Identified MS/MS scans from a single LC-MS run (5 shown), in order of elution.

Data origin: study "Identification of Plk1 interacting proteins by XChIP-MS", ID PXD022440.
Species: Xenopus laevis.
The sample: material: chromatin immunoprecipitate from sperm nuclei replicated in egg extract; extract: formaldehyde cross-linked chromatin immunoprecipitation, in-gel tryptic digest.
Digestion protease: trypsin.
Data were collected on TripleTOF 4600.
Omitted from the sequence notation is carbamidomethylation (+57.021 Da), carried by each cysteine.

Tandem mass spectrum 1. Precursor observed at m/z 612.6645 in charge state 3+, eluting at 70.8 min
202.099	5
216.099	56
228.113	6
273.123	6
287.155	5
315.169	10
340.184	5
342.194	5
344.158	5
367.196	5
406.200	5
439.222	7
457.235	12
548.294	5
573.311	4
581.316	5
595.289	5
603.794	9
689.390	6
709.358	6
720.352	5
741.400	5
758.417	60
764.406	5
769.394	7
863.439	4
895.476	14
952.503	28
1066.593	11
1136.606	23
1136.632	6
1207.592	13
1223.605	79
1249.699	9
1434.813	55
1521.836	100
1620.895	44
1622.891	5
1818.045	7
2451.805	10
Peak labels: 216.099 (b2), 273.123 (int. SGGA), 315.169 (b3), 406.200 (y4), 689.390 (y15++), 741.400 (y8-NH3), 758.417 (y8), 895.476 (y9), 952.503 (y10), 1136.606 (y12), 1249.699 (y13), 1434.813 (y16), 1521.836 (y17), 1620.895 (y18)
Best match: TNVSGGAIALGHPLAASGSR
Confidence: probable
Calculated mass: 1834.9650 Da
Order taken from the database: T1-N2, G6-A7, A9-L10, P13-A16, S17-R20

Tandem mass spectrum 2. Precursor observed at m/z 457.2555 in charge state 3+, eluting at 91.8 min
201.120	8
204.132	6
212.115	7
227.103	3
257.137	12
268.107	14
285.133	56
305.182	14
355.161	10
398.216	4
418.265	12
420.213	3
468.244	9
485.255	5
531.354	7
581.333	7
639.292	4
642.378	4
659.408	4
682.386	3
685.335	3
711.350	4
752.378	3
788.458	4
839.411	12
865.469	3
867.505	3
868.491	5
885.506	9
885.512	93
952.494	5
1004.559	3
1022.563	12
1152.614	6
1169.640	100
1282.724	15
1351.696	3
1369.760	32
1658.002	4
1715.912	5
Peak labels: 201.120 (b2), 204.132 (y2), 227.103 (int. PE), 305.182 (y3), 355.161 (int. PEQ), 418.265 (y4), 420.213 (b7++), 468.244 (b8-NH3++), 485.255 (b4), 531.354 (y5), 581.333 (int. PEQLI), 642.378 (y6-NH3), 659.408 (y6), 682.386 (int. PEQLIT), 711.350 (b6), 788.458 (y7), 839.411 (b7), 867.505 (y8-H2O), 868.491 (y8-NH3), 885.506 (y8), 952.494 (b8), 1004.559 (y9-H2O), 1022.563 (y9), 1152.614 (y10-NH3), 1169.640 (y10), 1282.724 (y11), 1369.760 (p)
Best match: SLFHPEQLITGK
Confidence: confident
Calculated mass: 1368.7402 Da
Order taken from the database: G11-K12

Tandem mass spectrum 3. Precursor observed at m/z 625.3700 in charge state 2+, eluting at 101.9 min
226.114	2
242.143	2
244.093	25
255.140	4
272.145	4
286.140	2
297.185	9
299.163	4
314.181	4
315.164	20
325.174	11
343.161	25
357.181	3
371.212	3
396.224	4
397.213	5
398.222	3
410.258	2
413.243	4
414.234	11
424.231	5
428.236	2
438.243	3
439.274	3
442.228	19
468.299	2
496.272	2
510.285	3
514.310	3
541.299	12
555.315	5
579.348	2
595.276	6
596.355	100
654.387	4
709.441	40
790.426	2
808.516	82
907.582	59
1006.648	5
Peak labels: 244.093 (b3), 286.140 (int. ADV), 343.161 (b4), 413.243 (int. DVVV), 414.234 (a5), 442.228 (b5), 541.299 (b6), 596.355 (y6), 654.387 (b7), 709.441 (y7), 808.516 (y8), 907.582 (y9), 1006.648 (y10)
Best match: GADVVVIPAGVPR
Confidence: probable
Calculated mass: 1248.7190 Da
Order taken from the database: G1-D3, P8-R13

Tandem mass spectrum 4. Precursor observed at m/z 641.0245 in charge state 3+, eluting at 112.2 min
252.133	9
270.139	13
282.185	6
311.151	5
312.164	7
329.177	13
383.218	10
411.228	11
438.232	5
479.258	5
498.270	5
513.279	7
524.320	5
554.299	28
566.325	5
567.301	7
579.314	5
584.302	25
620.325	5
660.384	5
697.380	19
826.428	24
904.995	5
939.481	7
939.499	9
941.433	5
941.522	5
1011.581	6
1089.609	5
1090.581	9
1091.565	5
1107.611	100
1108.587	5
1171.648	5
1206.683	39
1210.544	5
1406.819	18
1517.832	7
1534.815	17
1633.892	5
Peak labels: 411.228 (int. PALE), 554.299 (y10++), 584.302 (b6-H2O), 660.384 (y12++), 697.380 (y6), 826.428 (y7), 939.499 (y8), 1090.581 (y10-NH3), 1107.611 (y10), 1206.683 (b12-H2O), 1517.832 (y14-NH3), 1534.815 (y14), 1633.892 (y15)
Best match: ISSVQSIVPALEIANSHR
Confidence: probable
Calculated mass: 1920.0429 Da
Order taken from the database: I1-S3, Q5-S6, I7-V8, P9-A10, I13-R18

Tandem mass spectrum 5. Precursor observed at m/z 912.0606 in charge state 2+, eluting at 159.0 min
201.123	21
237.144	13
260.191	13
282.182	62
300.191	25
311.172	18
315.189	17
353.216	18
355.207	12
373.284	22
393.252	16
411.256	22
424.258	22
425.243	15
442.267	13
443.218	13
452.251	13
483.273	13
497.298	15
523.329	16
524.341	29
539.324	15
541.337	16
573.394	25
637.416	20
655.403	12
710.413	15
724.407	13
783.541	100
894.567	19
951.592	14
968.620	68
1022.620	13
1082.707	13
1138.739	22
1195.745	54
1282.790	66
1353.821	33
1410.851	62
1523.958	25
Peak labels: 201.123 (b2), 282.182 (b3-H2O), 300.191 (b3), 373.284 (y3), 523.329 (b6-H2O), 541.337 (b6), 573.394 (y5), 724.407 (b9-H2O), 783.541 (y7), 894.567 (y8-NH3), 951.592 (y9-NH3), 968.620 (y9), 1138.739 (y11), 1195.745 (y12), 1282.790 (y13), 1353.821 (y14), 1410.851 (y15)
Best match: VTVLGASGGIGQPLSLLLK
Confidence: confident
Calculated mass: 1822.0928 Da
Species: Xenopus laevis
Order taken from the database: V1-T2, G9-I10, G11-Q12, P13-L14, S15-L16, L17-K19